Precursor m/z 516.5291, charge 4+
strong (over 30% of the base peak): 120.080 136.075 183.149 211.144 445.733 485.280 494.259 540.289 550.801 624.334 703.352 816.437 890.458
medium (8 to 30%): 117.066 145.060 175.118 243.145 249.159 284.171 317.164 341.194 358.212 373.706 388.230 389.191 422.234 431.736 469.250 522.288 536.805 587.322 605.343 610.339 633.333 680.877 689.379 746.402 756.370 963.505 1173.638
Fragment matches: y2 284.171, y3 341.194, y4 469.250, y5 540.289, y6 703.352, y7 816.437, y8 963.505, y10 1173.638, y10(2+) 587.322, b2 145.060, b9(2+) 389.191, b10 890.458, b10(2+) 445.733, b11(2+) 494.259, b12(2+) 550.801, b13(2+) 624.334, b14(2+) 680.877, a2 117.066, int. LP-28 183.149, int. LP 211.144, int. PIF 358.212, imm F 120.080, imm Y 136.075
Best hit: GSGGGRPHALPIFLYAQGHK, secure
Elemental formula: C94H143N29O24
Share of listed intensity explained: 73%
Backbone bonds with an ion: 11 of 19
Neutral mass: 2062.087 Da

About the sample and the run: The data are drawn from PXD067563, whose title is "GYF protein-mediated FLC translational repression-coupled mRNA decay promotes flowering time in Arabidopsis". Material from Arabidopsis thaliana was analysed. Sample conditions: material: seedlings; time: 1 week old; genotype: gyf-1 complemented with pGYF1-GYF1-GFP; treatment: GFP-Trap pull-down; extract: GFP-Trap immunoprecipitate, on-bead digest. Proteolysis: trypsin. Fragment spectra were generated by HCD and measured on Orbitrap Eclipse.